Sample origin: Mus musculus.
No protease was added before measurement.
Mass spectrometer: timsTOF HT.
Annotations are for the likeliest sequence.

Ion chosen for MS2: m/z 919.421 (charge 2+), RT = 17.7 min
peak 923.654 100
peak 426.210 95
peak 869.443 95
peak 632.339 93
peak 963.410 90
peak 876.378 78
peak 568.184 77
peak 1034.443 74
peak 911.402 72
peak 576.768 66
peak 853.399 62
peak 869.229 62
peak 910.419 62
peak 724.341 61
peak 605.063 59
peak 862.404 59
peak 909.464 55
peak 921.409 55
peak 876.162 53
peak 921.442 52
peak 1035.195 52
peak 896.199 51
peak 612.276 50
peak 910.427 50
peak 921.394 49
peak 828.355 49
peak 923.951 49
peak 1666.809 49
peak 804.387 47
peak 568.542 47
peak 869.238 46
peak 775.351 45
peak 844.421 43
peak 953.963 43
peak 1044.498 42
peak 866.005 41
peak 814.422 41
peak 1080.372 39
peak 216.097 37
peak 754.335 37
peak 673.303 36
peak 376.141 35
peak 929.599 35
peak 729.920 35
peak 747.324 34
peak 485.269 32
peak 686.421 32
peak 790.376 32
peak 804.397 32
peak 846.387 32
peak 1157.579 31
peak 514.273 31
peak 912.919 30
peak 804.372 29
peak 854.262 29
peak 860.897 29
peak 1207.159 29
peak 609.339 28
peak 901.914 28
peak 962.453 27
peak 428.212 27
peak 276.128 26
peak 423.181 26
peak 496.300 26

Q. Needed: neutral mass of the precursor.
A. With 1.00728 as the proton mass, (m/z − 1.00728) × 2 = 1836.827 Da.

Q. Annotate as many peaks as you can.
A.
426.210,y4
612.276,y6 +AD
775.351,y7 +Y
876.378,y8 +T
963.410,y9 +S
1034.443,y10 +A
724.341,y14^2
632.339,b5
804.387,b7 +GD
962.453,b9 +AS
853.399,b16^2
910.419,precursor-H2O^2
485.269,int(QDKL)

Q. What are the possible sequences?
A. FQDKLGDASTYADGVHN - 0.99

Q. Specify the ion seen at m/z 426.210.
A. You are looking at y4 at m/z 426.210, which corresponds to the last 4 residues (GVHN), charge 1+.

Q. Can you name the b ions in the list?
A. b5, b7, b9 and b16.

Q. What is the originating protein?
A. Apolipoprotein A-IV (Apoa4, P06728), residues 62 to 78.